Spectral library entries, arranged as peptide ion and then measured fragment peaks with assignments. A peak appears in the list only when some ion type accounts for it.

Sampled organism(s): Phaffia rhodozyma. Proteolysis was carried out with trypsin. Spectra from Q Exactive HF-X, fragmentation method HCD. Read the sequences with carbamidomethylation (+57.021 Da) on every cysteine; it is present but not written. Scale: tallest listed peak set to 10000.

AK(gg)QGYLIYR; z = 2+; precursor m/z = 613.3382
112.0873 ... 622 imm. R-NH3
136.0757 ... 397 imm. Y
157.1084 ... 521 y(1)-H2O+
158.0923 ... 1593 y(1)-NH3+
175.1189 ... 7488 y(1)+
297.1551 ... 472 b(2)-NH3+
314.1820 ... 1333 b(2)+
321.1556 ... 477 y(2)-NH3+
338.1818 ... 1750 y(2)+
442.2405 ... 1329 b(3)+
451.2661 ... 955 y(3)+
564.3508 ... 1259 y(4)+
577.8196 ... 846 y(8)++
727.4135 ... 1055 y(5)+
784.4349 ... 6251 y(6)+
895.4688 ... 1794 y(7)-NH3+
912.4939 ... 10000 y(7)+
Probability: 99%

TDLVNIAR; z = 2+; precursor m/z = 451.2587
157.1082 ... 134 y(1)-H2O+
158.0924 ... 197 y(1)-NH3+
175.1188 ... 1953 y(1)+
185.1647 ... 1451 internal LV-CO
189.0868 ... 2683 a(2)+
199.0710 ... 154 b(2)-H2O+
200.1390 ... 326 internal NI-CO
201.1230 ... 498 internal DL-CO
213.1595 ... 598 internal LV
214.1185 ... 381 internal VN
217.0817 ... 6099 b(2)+
228.1342 ... 329 internal NI
229.1178 ... 333 internal DL
229.1292 ... 488 y(2)-NH3+
246.1556 ... 1066 y(2)+
299.1711 ... 165 internal NIA
302.1705 ... 384 a(3)+
312.1548 ... 548 b(3)-H2O+
327.2023 ... 622 internal LVN
330.1654 ... 2537 b(3)+
342.2132 ... 179 y(3)-NH3+
359.2395 ... 1143 y(3)+
401.2363 ... 348 a(4)+
429.2333 ... 120 b(4)+
456.2560 ... 747 y(4)-NH3+
473.2826 ... 10000 y(4)+
555.3220 ... 275 y(5)-NH3+
572.3507 ... 8320 y(5)+
668.4086 ... 205 y(6)-NH3+
685.4347 ... 7197 y(6)+
800.4614 ... 2129 y(7)+
Probability: 99%

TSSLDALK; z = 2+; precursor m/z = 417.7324
129.1023 ... 1256 y(1)-H2O+
130.0863 ... 1093 y(1)-NH3+
147.0764 ... 252 internal SS-CO
147.1127 ... 2532 y(1)+
159.0764 ... 381 internal DA-CO
161.0920 ... 8652 a(2)+
171.0763 ... 1249 b(2)-H2O+
173.1285 ... 732 internal SL-CO
175.0712 ... 351 internal SS
183.1129 ... 238 internal SL-H2O
187.0714 ... 307 internal DA
189.0869 ... 4456 b(2)+
201.1232 ... 738 internal SL
242.1864 ... 227 y(2)-H2O+
258.1084 ... 725 b(3)-H2O+
260.1968 ... 2025 y(2)+
300.1552 ... 920 internal LDA
314.6865 ... 255 y(6)-H2O++
316.1501 ... 1771 internal SLD
331.2336 ... 2491 y(3)+
358.2033 ... 209 y(7)-H2O++
387.1875 ... 2642 internal SLDA
403.1824 ... 228 internal SSLD
446.2603 ... 3203 y(4)+
559.3448 ... 2063 y(5)+
628.3660 ... 552 y(6)-H2O+
646.3766 ... 10000 y(6)+
715.3983 ... 558 y(7)-H2O+
733.4085 ... 5059 y(7)+
Probability: 99%